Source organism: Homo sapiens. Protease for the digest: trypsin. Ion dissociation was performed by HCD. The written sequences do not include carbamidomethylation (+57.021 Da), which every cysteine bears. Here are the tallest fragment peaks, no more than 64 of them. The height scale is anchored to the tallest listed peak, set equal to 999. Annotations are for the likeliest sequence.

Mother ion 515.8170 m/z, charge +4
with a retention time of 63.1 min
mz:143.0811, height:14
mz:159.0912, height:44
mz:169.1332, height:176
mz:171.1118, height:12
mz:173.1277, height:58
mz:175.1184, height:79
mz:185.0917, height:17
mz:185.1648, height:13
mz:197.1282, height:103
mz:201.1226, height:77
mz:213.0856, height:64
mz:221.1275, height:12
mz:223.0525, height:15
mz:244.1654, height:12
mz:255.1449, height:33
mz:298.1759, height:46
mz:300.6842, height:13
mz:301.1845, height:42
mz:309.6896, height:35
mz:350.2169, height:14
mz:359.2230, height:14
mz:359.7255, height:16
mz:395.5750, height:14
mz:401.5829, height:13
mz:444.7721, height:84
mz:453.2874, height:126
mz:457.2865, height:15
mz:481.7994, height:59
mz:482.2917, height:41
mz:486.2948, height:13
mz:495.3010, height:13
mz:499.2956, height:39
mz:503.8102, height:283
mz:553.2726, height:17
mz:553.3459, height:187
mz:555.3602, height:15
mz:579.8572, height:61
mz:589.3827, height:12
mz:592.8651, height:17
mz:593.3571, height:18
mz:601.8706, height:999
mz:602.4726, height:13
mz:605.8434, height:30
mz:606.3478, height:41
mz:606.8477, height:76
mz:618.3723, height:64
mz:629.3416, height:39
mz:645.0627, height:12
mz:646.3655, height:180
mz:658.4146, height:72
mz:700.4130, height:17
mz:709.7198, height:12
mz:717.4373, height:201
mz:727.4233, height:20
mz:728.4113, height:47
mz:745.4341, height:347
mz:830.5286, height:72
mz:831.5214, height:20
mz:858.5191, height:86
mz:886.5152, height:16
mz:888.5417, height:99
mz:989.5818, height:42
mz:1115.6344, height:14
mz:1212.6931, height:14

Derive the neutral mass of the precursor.
2059.239 Da [(m/z − 1.00728) × 4].

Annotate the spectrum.
175.1184: y1
555.3602: y5
453.2874: y8²⁺
503.8102: y9²⁺
553.3459: y10²⁺
601.8706: y11²⁺
401.5829: y11³⁺
658.4146: y12²⁺
499.2956: b4
646.3655: b5
745.4341: b6
858.5191: b7
255.1449: y2-NH3
888.5417: y8-NH3
444.7721: y8-NH3²⁺
989.5818: y9-NH3
495.3010: y9-NH3²⁺
592.8651: y11-H2O²⁺
593.3571: y11-NH3²⁺
629.3416: b5-NH3
727.4233: b6-H2O
728.4113: b6-NH3
618.3723: a5
717.4373: a6
830.5286: a7
169.1332: PV-CO internal
171.1118: VA internal
173.1277: VT-CO internal
197.1282: PV internal
201.1226: VT internal
298.1759: PVT internal

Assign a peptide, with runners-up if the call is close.
QLRTFVLPVTPPRLVAPR (secure, 99%)

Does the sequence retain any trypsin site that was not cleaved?
2 missed, following R3 and R13.

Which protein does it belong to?
Intercellular adhesion molecule 3 (ICAM3, P32942), residues 212 to 229.

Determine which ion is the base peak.
The identity of the m/z 601.8706 peak is y11²⁺: the last 11 residues (PVTPPRLVAPR), charge 2+.